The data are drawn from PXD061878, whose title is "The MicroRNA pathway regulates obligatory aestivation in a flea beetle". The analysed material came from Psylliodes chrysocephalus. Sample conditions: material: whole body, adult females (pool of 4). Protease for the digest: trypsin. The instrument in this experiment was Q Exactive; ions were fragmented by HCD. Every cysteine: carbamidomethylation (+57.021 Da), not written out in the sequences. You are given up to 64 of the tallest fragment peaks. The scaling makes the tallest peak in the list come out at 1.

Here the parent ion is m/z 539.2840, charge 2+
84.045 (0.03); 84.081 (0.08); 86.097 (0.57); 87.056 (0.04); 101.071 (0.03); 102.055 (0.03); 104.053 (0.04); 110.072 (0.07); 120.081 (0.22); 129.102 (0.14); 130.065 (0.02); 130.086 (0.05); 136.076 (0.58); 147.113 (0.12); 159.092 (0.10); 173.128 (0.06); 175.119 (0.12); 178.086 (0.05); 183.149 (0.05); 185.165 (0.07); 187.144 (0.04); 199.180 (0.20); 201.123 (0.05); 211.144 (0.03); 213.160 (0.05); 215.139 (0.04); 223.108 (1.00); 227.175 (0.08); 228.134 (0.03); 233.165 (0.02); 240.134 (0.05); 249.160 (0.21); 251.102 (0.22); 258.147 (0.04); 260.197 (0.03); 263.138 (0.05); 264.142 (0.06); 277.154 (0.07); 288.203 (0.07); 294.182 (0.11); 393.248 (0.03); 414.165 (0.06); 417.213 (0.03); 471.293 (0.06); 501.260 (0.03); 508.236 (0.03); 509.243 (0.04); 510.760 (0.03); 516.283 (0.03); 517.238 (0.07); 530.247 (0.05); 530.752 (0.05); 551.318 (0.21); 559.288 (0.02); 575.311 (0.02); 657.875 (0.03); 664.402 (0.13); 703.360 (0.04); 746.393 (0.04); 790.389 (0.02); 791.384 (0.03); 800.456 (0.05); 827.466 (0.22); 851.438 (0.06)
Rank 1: SYYIGTVFK (99%)
Share of listed intensity explained: 64%
Cleavages seen: 6 of 8
Neutral mass: 1076.553 Da
Matched peaks: [(84.081, "K-NH3 immonium"), (86.097, "L/I immonium"), (120.081, "F immonium"), (129.102, "y1-H2O"), (130.086, "y1-NH3"), (136.076, "Y immonium"), (147.113, "y1"), (173.128, "TV-CO internal"), (201.123, "TV internal"), (223.108, "a2"), (240.134, "GTV-H2O internal"), (251.102, "b2"), (258.147, "GTV internal"), (277.154, "y2-NH3"), (294.182, "y2"), (393.248, "y3"), (414.165, "b3"), (509.243, "b4-H2O"), (551.318, "y5"), (664.402, "y6"), (827.466, "y7")]